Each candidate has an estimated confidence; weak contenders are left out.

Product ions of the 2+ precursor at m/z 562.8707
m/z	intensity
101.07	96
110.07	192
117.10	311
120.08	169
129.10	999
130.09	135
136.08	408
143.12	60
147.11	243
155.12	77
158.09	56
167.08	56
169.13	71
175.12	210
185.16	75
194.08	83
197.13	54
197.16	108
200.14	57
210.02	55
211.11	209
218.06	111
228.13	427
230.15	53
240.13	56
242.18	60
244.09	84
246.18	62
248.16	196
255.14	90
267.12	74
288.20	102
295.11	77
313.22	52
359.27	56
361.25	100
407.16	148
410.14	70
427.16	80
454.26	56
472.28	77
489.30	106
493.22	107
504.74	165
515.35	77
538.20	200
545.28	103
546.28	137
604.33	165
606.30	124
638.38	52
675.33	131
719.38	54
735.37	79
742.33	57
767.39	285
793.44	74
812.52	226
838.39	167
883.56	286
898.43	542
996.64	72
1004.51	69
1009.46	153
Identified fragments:
129.10: y1-H2O
130.09: y1-NH3
147.11: y1
242.18: b2
246.18: y2
313.22: b3
359.27: y3
515.35: y5
812.52: y8
883.56: y9
996.64: y10
Leading candidate: KIAPTVGVLVK, 90%
Modifications: none | Calculated monoisotopic mass: 1123.7329 Da | Mass error: -5.4 ppm | Share of listed intensity explained: 25% | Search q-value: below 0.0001 | Observed mass: 1123.727 Da | Order not shown by the fragments: P4-V6, G7-V8

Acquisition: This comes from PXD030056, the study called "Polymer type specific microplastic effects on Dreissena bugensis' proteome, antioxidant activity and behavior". The biological material was derived from Dreissena rostriformis bugensis. The digestion used trypsin. Recorded on Q Exactive HF-X.